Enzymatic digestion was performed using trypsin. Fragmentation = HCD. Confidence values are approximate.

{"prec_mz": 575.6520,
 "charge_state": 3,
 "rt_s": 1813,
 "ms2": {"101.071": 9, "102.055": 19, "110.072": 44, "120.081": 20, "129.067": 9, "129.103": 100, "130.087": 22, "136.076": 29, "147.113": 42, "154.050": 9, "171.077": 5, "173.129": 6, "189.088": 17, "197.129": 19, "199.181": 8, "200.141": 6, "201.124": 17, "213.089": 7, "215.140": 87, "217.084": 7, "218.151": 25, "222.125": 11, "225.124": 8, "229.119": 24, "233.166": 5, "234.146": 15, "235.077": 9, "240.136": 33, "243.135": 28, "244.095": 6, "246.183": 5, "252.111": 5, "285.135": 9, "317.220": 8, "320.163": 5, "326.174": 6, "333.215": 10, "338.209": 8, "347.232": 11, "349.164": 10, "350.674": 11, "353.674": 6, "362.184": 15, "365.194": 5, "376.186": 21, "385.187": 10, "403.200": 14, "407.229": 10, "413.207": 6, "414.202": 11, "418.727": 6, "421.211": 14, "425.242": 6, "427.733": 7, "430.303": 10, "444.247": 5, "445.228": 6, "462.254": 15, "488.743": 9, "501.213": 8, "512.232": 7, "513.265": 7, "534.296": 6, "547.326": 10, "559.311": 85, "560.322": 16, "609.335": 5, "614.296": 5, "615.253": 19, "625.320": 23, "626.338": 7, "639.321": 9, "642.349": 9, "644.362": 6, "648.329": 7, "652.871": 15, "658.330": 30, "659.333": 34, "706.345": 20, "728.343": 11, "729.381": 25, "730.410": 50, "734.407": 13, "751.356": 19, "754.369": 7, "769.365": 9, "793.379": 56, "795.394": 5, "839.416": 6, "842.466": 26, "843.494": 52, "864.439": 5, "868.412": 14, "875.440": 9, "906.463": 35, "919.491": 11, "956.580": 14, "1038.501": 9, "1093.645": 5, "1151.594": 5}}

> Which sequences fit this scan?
{"EKYPNHLIGGADLVAK": "near certain"}

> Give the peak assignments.
129.103: y1-H2O
843.494: y9
730.410: y8
110.072: H immonium
147.113: y1
240.136: b2-H2O
136.076: Y immonium
218.151: y2
130.087: y1-NH3
376.186: b6-H2O++
102.055: a1
751.356: b6-H2O
201.124: y2-NH3
652.871: y13++
956.580: y10
421.211: b3
403.200: b3-H2O
734.407: y14++
385.187: b6++
349.164: internal PNH
430.303: y4
547.326: y11++
639.321: b12-H2O++
769.365: b6
317.220: y3
648.329: b12++
644.362: y13-NH3++
200.141: y2-H2O
244.095: internal GAD
1093.645: y11
365.194: internal NHL
614.296: b5-H2O
864.439: b7-H2O

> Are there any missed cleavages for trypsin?
1; cleavage was missed after K2.

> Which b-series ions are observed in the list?
b3, b6 and b12.

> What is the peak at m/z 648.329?
The peak at m/z 648.329 comes from b12++, that is, the first 12 residues (EKYPNHLIGGAD), charge 2+.